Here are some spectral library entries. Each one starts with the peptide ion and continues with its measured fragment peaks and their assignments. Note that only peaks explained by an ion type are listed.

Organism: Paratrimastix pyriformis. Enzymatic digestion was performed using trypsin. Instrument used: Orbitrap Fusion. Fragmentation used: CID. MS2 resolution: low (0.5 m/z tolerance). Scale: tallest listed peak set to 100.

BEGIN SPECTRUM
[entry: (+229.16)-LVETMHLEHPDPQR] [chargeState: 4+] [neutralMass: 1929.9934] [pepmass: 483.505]
- 175.1 : 8 [y1]
- 306.8 : 82 [y5++]
- 377.0 : 15 [y9+++]
- 400.3 : 92 [y3]
- 401.3 : 13 [y3 iso1]
- 420.7 : 8 [y10+++]
- 440.6 : 9 [b9+++]
- 442.4 : 5 [b2]
- 454.4 : 18 [y11+++]
- 470.8 : 14 [b6++]
- 473.0 : 11 [b10+++]
- 496.3 : 12 [y8++]
- 511.4 : 100 [b11+++]
- 515.4 : 8 [y4]
- 527.5 : 6 [b7++]
- 564.9 : 21 [y9++]
- 571.3 : 12 [b3]
- 591.9 : 46 [b8++]
- 612.3 : 9 [y5]
- 651.5 : 10 [b9-H2O++]
- 660.5 : 98 [b9++]
- 672.3 : 11 [b4]
- 803.4 : 10 [b5]
END SPECTRUM
Est. probability: 99%

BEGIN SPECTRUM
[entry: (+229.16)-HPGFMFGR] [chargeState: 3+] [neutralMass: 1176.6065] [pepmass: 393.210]
- 120.1 : 3 [F immonium]
- 255.7 : 3 [y4++]
- 261.1 : 12 [b3++]
- 320.9 : 14 [y5-NH3++]
- 329.2 : 2 [y5++]
- 334.9 : 22 [b4++]
- 339.4 : 5 [a1]
- 367.3 : 85 [b1]
- 368.4 : 4 [b1 iso1]
- 379.3 : 21 [y3]
- 406.3 : 100 [y7++]
- 510.3 : 19 [y4]
- 511.5 : 2 [y4 iso1]
- 521.3 : 5 [b3]
- 657.3 : 16 [y5]
- 714.5 : 10 [y6]
END SPECTRUM
Est. probability: 99%

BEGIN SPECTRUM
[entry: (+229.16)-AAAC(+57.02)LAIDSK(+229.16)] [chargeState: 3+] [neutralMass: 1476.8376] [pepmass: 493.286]
- 346.3 : 17 [y4++]
- 358.8 : 29 [b5++]
- 376.3 : 30 [y1]
- 377.3 : 6 [y1 iso1]
- 394.2 : 70 [b6++]
- 450.9 : 100 [b7++]
- 463.3 : 30 [y2]
- 508.3 : 12 [b8++]
- 551.9 : 40 [b9++]
- 560.3 : 14 [y3-H2O]
- 578.3 : 63 [y3]
- 579.4 : 9 [y3 iso1]
- 603.4 : 10 [b4]
- 673.3 : 6 [y4-H2O]
- 691.3 : 18 [y4]
- 716.3 : 8 [b5]
- 787.4 : 38 [b6]
- 788.6 : 7 [b6 iso1]
END SPECTRUM
Est. probability: 99%

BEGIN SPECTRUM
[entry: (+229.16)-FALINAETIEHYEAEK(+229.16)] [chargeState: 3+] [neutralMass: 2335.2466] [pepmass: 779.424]
- 376.3 : 26 [y1]
- 503.5 : 50 [y6++]
- 505.2 : 23 [y2]
- 545.6 : 17 [b8++]
- 561.4 : 23 [b3]
- 576.4 : 60 [y3]
- 674.4 : 31 [b4]
- 687.3 : 15 [y4-H2O]
- 705.4 : 91 [y4]
- 706.6 : 29 [y4 iso1]
- 734.8 : 40 [b11++]
- 788.5 : 16 [b5]
- 816.9 : 68 [b12++]
- 859.6 : 15 [b6]
- 868.5 : 100 [y5]
- 869.6 : 39 [y5 iso1]
- 881.2 : 71 [b13++]
- 916.9 : 31 [b14++]
- 980.9 : 22 [b15++ or y15++]
- 988.6 : 23 [b7]
- 1005.5 : 28 [y6]
- 1134.7 : 18 [y7]
- 1331.9 : 38 [b10]
END SPECTRUM
Est. probability: 99%